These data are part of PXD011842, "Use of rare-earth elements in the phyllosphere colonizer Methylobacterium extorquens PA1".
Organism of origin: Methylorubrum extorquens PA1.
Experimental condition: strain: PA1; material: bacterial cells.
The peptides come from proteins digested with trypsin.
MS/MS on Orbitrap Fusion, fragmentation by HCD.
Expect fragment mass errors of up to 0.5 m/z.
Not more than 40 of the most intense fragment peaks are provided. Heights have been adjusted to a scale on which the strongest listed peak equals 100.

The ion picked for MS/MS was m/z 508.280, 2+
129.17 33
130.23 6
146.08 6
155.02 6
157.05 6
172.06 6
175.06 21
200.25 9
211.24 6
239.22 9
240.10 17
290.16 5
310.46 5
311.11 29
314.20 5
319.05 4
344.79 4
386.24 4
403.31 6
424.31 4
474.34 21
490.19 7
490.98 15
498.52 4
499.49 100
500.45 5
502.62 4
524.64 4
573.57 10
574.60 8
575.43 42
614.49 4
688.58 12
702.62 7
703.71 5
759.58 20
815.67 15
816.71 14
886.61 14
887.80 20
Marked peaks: 499.49 -> precursor-H2O^2+, 575.43 -> y5, 311.11 -> b3-NH3, 175.06 -> y1, 474.34 -> y4, 759.58 -> y7, 887.80 -> y8, 240.10 -> b2-NH3, 688.58 -> y6, 239.22 -> b2-H2O, 403.31 -> y3, 290.16 -> y2, 424.31 -> b4-NH3, 386.24 -> y3-NH3, 344.79 -> y6^2+
Proposed peptide: QQALTAIDR
Confidence: confident, 99%
PTMs: none
Monoisotopic mass: 1014.5458 Da
Bonds covered: 8 of 8
Precursor neutral mass: 1014.545 Da